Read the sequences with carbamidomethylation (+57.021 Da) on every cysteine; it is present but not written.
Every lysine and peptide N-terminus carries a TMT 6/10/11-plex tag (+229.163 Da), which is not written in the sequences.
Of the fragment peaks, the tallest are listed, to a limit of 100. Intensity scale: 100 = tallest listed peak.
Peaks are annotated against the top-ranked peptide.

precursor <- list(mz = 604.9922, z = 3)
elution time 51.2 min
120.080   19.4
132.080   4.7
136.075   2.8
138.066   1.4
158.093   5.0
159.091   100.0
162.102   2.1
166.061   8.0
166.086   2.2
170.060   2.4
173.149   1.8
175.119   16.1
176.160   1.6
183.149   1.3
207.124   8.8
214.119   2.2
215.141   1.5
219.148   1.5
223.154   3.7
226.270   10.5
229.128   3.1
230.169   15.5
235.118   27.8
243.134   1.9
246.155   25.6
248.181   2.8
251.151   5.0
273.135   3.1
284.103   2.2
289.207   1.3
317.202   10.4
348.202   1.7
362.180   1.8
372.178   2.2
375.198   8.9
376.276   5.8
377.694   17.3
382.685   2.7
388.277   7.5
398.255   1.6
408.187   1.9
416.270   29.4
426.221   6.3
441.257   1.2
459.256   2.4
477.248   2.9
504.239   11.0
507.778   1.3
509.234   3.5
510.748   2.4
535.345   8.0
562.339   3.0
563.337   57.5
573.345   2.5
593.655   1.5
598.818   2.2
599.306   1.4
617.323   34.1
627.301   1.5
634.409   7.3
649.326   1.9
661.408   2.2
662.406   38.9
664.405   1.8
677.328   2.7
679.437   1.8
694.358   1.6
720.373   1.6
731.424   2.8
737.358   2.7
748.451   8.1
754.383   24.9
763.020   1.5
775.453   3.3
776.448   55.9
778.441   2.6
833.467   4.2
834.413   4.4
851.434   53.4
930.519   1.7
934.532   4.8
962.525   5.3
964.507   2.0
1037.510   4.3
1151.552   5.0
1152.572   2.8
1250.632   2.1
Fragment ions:
* 120.08 = immonium F
* 158.09 = y1-NH3
* 159.09 = immonium W
* 175.12 = y1
* 207.12 = internal-PH-CO
* 214.12 = internal-VN
* 223.15 = internal-HL-CO
* 229.13 = y2-NH3
* 230.17 = intact tag
* 235.12 = internal-PH
* 243.13 = internal-LE
* 246.16 = y2
* 251.15 = internal-HL
* 289.21 = a1
* 317.20 = b1
* 348.20 = internal-PHL
* 372.18 = internal-LEE
* 375.20 = y3
* 377.69 = y6++
* 388.28 = a2
* 398.26 = b2-H2O
* 416.27 = b2
* 426.22 = y7++
* 477.25 = internal-PHLE
* 504.24 = y4
* 509.23 = internal-HLEE
* 510.75 = y8-NH3++
* 535.35 = a3
* 563.34 = b3
* 598.82 = b8++
* 617.32 = y5
* 634.41 = a4
* 662.41 = b4
* 737.36 = y6-NH3
* 748.45 = a5
* 754.38 = y6
* 776.45 = b5
* 834.41 = y7-NH3
* 851.43 = y7
* 934.53 = a6
* 962.53 = b6
* 1037.51 = y8
* 1151.55 = y9
* 1250.63 = y10
Top candidate: SVFVNWPHLEEAR (firm)
Precursor mass error: +1.4 ppm; Bond coverage: 12 of 12; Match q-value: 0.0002; Order not fixed by the main ion series: none

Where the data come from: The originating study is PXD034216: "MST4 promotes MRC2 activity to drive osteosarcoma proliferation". The biological material was derived from Homo sapiens. Cleaved with trypsin. The mass spectrometer used was Orbitrap Fusion, with HCD as the fragmentation method.